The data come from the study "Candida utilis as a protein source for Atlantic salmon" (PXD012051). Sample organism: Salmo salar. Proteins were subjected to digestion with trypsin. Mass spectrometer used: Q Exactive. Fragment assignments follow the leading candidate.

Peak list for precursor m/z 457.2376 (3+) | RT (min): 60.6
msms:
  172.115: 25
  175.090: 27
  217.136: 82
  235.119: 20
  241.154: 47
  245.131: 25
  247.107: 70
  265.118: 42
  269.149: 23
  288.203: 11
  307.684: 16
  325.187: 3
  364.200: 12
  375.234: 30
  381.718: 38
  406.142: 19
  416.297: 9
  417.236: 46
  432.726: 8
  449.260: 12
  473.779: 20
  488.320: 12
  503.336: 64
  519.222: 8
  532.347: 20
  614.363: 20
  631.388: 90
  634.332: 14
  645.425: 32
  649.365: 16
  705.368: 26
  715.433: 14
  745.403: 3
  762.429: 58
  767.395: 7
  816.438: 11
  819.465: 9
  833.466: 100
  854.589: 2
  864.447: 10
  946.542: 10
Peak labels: 416.297 y3, 631.388 y5, 762.429 y6, 381.718 y6++, 833.466 y7, 417.236 y7++, 946.542 y8, 473.779 y8++, 614.363 y5-NH3, 307.684 y5-NH3++, 745.403 y6-NH3, 816.438 y7-NH3, 406.142 b3-H2O, 519.222 b4-H2O, 265.118 a2, 217.136 int MI-CO, 245.131 int MI
Proposed sequence: EYMIAMQSLRK
Confidence: confident, 99%
Molecular formula: C59H100N16O17S2; Bond coverage: 5 of 10; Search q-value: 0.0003; Measured neutral mass: 1368.691 Da; Stretches of unproven order: E1-M3, Q7-S8, L9-K11